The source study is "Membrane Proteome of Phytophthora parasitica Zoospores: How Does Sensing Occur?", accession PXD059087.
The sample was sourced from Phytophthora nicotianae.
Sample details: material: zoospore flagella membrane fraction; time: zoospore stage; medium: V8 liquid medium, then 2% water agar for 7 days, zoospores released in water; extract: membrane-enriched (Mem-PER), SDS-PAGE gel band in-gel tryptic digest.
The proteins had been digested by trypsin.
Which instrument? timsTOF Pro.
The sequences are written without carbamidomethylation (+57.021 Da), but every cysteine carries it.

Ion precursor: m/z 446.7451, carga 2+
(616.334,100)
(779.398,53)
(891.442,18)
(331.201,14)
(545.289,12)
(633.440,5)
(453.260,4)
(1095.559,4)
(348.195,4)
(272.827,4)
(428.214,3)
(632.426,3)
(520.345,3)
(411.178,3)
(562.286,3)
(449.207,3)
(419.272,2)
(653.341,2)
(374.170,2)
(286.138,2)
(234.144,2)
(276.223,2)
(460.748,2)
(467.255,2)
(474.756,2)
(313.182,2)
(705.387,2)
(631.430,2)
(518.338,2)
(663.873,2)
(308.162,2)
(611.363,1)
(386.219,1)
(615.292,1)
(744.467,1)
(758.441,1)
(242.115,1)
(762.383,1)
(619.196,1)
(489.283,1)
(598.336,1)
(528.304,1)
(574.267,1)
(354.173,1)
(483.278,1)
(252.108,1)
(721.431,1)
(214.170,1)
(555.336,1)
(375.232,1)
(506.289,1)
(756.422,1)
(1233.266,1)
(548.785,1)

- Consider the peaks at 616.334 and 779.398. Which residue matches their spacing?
  Peak-to-peak difference 163.064; matches tyrosine (Y), residue mass 163.063.

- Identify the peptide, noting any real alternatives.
  LYAVDPSK (confidence 99%)

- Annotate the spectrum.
  234.144 -> y2; 313.182 -> y3-H2O; 331.201 -> y3; 348.195 -> b3; 428.214 -> y4-H2O; 449.207 -> int. YAVD; 545.289 -> y5; 562.286 -> b5; 616.334 -> y6; 762.383 -> y7-NH3; 779.398 -> y7